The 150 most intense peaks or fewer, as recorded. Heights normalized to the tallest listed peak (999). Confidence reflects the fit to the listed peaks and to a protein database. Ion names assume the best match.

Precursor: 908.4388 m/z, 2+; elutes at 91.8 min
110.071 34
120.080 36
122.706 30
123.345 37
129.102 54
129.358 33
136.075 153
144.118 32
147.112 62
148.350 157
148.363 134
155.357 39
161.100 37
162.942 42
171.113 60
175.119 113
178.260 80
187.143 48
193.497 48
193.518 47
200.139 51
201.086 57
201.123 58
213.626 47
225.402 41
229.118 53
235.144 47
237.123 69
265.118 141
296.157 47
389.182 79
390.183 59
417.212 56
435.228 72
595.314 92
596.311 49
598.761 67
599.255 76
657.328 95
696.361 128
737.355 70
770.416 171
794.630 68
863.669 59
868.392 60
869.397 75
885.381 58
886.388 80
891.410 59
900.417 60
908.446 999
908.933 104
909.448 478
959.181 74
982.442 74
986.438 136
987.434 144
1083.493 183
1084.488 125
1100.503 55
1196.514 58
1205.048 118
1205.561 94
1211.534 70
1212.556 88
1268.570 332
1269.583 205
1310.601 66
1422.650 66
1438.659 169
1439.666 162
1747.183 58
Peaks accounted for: 1268.57 is y11, 1269.58 is y11 isotope, 1083.49 is y9, 1438.66 is y13, 1439.67 is y13 isotope, 136.08 is Y immonium, 265.12 is b2, 1084.49 is y9 isotope, 175.12 is y1, 982.44 is y8, 435.23 is b4, 737.36 is y6, 1211.53 is y10, 237.12 is a2, 868.39 is y7, 417.21 is b4-H2O, 120.08 is F immonium
Match: YTIGLGQTNMSFVNDR (confidence 0.99)
Modified residues: none
Elemental formula: C78H122N22O26S
Theoretical neutral mass: 1814.8621 Da
Mass error: +0.5 ppm
Matched intensity: 29%
Measured neutral mass: 1814.863 Da

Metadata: Experimental condition: organism: Saccharomyces cerevisiae. Protease: trypsin. Tandem mass spectra were obtained by HCD.